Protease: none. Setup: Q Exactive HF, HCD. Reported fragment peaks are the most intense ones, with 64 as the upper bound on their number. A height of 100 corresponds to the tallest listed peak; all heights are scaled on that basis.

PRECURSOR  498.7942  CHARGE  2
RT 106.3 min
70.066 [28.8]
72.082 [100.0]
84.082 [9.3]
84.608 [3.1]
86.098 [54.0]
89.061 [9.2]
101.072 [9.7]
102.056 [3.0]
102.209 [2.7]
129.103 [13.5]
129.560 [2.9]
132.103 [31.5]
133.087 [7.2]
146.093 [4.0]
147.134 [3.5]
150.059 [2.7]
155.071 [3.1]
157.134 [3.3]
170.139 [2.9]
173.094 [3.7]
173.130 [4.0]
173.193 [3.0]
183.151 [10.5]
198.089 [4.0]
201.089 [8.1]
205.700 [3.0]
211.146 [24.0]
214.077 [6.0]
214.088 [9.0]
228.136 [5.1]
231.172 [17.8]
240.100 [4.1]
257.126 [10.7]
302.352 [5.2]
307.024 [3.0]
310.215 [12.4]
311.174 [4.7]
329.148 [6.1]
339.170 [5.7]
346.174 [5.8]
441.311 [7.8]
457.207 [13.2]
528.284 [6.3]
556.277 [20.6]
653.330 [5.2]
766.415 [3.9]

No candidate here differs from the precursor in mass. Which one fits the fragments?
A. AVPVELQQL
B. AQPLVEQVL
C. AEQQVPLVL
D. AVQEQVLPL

AEQQVPLVL, candidate C. Match counts for b and y ions: 1 for A, 3 for B, 9 for C and 3 for D.

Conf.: near certain, 99%
Fragment annotation:
imm P	70.066
imm V	72.082
imm L/I	86.098
imm Q	101.072
imm E	102.056
y1	132.103
a2	173.094
int(PL-CO)	183.151
b2	201.089
int(PL)	211.146
int(QV)	228.136
y2	231.172
int(QQ)	257.126
int(VPL)	310.215
b3	329.148
y4	441.311
b4	457.207
a5	528.284
b5	556.277
b6	653.330
b7	766.415